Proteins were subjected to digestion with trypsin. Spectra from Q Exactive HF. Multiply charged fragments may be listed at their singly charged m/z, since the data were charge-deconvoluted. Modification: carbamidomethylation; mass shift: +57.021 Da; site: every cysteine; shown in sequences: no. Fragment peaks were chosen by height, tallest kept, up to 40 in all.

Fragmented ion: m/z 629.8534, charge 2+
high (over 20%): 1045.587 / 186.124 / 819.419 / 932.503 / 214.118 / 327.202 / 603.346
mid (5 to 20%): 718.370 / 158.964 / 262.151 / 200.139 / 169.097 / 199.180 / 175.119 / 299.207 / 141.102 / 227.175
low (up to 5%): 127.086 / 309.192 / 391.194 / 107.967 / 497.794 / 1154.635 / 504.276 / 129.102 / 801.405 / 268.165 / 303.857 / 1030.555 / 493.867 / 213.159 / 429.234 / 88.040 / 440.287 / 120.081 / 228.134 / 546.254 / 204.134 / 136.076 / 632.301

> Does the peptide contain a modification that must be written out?
No, there is none to report.

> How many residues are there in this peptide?
Residues: 11.

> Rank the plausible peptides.
NVLITDVLESR
P(correct): 99%

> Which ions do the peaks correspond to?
{"1045.587": "y9", "186.124": "a2", "819.419": "y7", "932.503": "y8", "214.118": "b2", "327.202": "b3", "603.346": "y5", "718.370": "y6", "262.151": "y2", "199.180": "int. LI-CO", "175.119": "y1", "299.207": "a3", "227.175": "int. LI", "309.192": "b3-H2O", "391.194": "y3", "504.276": "y4", "801.405": "y7-H2O", "213.159": "int. VL", "429.234": "int. ITDV", "88.040": "immonium D", "440.287": "b4"}

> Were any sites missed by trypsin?
No missed sites.

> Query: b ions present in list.
b2, b3 and b4.

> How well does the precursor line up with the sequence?
Theoretical m/z 629.8537; mass error -0.5 ppm.